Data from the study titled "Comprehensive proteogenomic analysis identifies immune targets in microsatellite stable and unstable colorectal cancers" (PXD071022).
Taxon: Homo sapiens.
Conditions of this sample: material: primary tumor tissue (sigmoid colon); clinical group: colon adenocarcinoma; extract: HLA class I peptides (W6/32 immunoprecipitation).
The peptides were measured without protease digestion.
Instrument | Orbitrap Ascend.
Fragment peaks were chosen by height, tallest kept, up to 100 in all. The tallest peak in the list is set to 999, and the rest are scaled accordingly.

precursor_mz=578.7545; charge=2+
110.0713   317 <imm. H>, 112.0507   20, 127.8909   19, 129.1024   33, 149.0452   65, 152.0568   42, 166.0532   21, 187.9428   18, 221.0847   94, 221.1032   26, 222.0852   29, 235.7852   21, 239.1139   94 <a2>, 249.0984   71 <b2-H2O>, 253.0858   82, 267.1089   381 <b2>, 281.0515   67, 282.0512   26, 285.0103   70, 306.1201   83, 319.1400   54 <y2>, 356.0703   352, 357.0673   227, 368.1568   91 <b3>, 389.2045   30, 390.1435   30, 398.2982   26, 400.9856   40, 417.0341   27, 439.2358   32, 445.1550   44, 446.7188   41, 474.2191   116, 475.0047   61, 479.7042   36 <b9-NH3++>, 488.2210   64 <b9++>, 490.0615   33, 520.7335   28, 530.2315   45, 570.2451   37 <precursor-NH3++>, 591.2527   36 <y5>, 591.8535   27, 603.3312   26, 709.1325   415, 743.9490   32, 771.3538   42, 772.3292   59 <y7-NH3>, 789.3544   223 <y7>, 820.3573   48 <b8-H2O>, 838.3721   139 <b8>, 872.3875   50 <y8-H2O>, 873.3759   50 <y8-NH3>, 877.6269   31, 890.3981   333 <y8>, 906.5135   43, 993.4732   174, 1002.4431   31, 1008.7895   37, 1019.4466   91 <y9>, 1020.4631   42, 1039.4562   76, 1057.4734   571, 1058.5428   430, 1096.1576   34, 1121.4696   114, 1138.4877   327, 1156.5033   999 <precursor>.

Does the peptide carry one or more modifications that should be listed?
No, nothing to report.

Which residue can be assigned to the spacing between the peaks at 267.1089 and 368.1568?
The spacing of 101.0479 matches threonine (T), whose residue mass is 101.0477.

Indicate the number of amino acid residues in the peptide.
The peptide is 10 residues long.

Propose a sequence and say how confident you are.
HETPTTGNHY (very high)

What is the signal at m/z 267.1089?
The peak at m/z 267.1089 comes from b2, that is, the first 2 residues (HE), charge 1+.